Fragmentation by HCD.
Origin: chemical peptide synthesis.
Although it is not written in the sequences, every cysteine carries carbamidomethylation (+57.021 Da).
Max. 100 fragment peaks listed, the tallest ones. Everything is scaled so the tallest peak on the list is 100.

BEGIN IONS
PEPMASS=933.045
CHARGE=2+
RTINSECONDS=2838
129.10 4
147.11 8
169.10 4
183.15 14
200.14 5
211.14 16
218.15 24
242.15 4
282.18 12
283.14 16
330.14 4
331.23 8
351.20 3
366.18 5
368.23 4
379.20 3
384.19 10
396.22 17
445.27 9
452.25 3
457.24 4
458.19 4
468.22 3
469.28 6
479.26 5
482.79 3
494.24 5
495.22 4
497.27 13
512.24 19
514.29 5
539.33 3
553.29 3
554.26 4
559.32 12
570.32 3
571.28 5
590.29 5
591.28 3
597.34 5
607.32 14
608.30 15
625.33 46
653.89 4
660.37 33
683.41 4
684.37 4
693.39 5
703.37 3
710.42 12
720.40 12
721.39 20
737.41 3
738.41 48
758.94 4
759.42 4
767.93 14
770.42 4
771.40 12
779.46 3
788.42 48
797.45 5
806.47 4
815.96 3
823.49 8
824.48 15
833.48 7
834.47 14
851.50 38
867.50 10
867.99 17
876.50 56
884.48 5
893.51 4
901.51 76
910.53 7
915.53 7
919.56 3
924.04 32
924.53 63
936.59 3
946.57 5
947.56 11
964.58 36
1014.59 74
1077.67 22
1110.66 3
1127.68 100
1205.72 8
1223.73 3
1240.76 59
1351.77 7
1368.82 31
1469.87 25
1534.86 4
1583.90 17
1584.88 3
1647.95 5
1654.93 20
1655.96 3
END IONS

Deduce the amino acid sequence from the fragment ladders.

With a charge of 2+, the precursor at m/z 933.045 amounts to 1864.075 Da as a neutral molecule.

The y ladder begins at 19.018 (water plus a proton) and is read from the C-terminus:
y1 147.11: +128.09 = K
y2 218.15: +71.04 = A
y3 331.23: +113.08 = L/I
y4 445.27: +114.04 = N
y5 559.32: +114.05 = N
y6 660.37: +101.05 = T
y7 788.42: +128.05 = Q
y8 901.51: +113.09 = L/I
y9 1014.59: +113.08 = L/I
y10 1127.68: +113.09 = L/I
y11 1240.76: +113.08 = L/I
y12 1368.82: +128.06 = Q
y13 1469.87: +101.05 = T
y14 1583.90: +114.03 = N
y15 1654.93: +71.03 = A
From: last y ion; to: whole peptide (MH+); difference: 210.15 = tentatively L/I + P, order unknown

Reading from the N-terminal end, the b series starts at a proton (1.007):
b2 211.14: +210.13 = tentatively L/I + P, order unknown
b3 282.18: +71.04 = A
b4 396.22: +114.04 = N
b5 497.27: +101.05 = T
b6 625.33: +128.06 = Q
b7 738.41: +113.08 = L/I
b8 851.50: +113.09 = L/I
b9 964.58: +113.08 = L/I
b10 1077.67: +113.09 = L/I
b11 1205.72: +128.05 = Q
b 1534.86: +329.14 = unidentified residues
b 1647.95: +113.09 = L/I
Last b ion to whole peptide (MH+, less water): 199.12 = tentatively A + K, order unknown

Partial sequence: <210.13>ANTQLLLLQTNNLAK. Each L may be isoleucine.

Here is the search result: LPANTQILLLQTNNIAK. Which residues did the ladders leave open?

LP weighs 210.137, for the gap of 210.13.
Peptide mass: 1864.078 Da (calculated).

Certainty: 99%
Peaks accounted for: 129.10 -> y1-H2O, 147.11 -> y1, 169.10 -> internal PA, 183.15 -> a2, 200.14 -> y2-H2O, 211.14 -> b2, 218.15 -> y2, 242.15 -> internal QI, 282.18 -> b3, 283.14 -> internal PAN, 330.14 -> internal TNN, 331.23 -> y3, 368.23 -> a4, 379.20 -> b4-NH3, 384.19 -> internal PANT, 396.22 -> b4, 445.27 -> y4, 457.24 -> internal NTQI, 469.28 -> a5, 479.26 -> b5-H2O, 497.27 -> b5, 512.24 -> internal PANTQ, 559.32 -> y5, 597.34 -> a6, 607.32 -> b6-H2O, 608.30 -> b6-NH3, 625.33 -> b6, 660.37 -> y6, 710.42 -> a7, 720.40 -> b7-H2O, 721.39 -> b7-NH3, 738.41 -> b7, 770.42 -> y7-H2O, 771.40 -> y7-NH3, 788.42 -> y7, 833.48 -> b8-H2O, 834.47 -> b8-NH3, 851.50 -> b8, 867.50 -> y16-H2O 2+, 867.99 -> y16-NH3 2+, 876.50 -> y16 2+, 884.48 -> y8-NH3, 901.51 -> y8, 924.04 -> precursor-H2O 2+, 924.53 -> precursor-NH3 2+, 936.59 -> a9, 946.57 -> b9-H2O, 947.56 -> b9-NH3, 964.58 -> b9, 1014.59 -> y9, 1077.67 -> b10, 1127.68 -> y10, 1205.72 -> b11, 1223.73 -> y11-NH3, 1240.76 -> y11, 1368.82 -> y12, 1469.87 -> y13, 1534.86 -> b14, 1583.90 -> y14, 1647.95 -> b15, 1654.93 -> y15